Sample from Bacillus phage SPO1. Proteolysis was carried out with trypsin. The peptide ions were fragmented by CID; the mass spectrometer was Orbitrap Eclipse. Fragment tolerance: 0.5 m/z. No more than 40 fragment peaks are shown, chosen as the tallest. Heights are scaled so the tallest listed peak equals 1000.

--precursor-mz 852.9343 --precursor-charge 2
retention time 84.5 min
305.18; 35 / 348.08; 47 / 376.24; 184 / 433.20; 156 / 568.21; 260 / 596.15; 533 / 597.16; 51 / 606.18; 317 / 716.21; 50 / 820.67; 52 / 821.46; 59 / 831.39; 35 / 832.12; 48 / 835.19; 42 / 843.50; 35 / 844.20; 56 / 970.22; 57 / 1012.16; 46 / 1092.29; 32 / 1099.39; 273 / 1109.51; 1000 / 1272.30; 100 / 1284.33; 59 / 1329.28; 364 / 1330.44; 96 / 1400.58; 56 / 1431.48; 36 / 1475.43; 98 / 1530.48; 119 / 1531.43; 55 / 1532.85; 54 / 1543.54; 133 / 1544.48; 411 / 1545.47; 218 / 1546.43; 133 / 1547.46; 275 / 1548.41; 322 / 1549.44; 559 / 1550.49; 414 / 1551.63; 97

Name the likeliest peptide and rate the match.
[TMTpro]-AGYPYNEGQFVR, confident, 99%

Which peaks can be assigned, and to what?
y_5 606.18
y_8 1012.16
y_9 1109.51
y_10 1272.30
y_11 1329.28
b_1 376.24
b_2 433.20
b_3 596.15
b_6 970.22
b_7 1099.39
b_9 1284.33
b_10 1431.48
b_11 1530.48
y_7-H2O 831.39
y_7-NH3 832.12
y_9-NH3 1092.29
a_1 348.08
a_3 568.21
b_3 M+1 597.16
y_11 M+1 1330.44
b_11 M+1 1531.43

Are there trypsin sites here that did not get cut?
It has none.

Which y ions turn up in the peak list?
y5, y8, y9, y10 and y11.